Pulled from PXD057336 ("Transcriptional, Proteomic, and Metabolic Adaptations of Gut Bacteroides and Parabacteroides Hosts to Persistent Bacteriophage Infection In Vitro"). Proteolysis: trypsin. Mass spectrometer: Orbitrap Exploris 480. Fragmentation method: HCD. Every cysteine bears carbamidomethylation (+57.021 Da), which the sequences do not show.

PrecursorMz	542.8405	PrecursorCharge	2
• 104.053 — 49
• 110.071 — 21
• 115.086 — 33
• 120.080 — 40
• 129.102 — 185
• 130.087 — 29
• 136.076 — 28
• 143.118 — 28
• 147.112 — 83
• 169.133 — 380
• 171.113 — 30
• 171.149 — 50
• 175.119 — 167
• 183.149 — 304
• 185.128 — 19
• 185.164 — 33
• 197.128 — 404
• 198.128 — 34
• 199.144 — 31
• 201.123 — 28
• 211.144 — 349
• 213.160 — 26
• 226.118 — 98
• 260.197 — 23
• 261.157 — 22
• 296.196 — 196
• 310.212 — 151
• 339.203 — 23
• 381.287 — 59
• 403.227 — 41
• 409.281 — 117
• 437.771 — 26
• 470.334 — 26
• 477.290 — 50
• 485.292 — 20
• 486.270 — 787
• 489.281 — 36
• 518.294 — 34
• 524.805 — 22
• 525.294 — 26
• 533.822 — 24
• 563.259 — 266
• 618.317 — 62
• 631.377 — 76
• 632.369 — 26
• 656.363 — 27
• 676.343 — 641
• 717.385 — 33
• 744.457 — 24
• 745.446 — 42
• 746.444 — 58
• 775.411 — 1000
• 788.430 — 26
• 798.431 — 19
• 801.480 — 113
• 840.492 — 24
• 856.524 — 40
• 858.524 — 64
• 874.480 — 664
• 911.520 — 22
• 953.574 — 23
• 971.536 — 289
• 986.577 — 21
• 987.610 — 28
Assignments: y1 (147.112) | y6 (518.294) | y7 (631.377) | y8 (744.457) | y9 (801.480) | b2 (171.113) | y1-18 (129.102) | y1-17 (130.087) | y2-17 (201.123) | y11-18 (953.574) | y11-18^2 (477.290) | a2 (143.118)
Proposed peptides: {"LGIGILSGVGAK": 0.80, "LGIGLLSGVGAK": 0.10}
These differ only by I and L, which have the same mass.
Probable co-eluting peptide: LPVVLCLDR (2+, m/z 542.81): y1 (175.119) | b2 (211.144) | b3 (310.212) | y3 (403.227) | b4 (409.281) | y4 (563.259) | y5 (676.343) | y6 (775.411) | y7 (874.480) | y8 (971.536)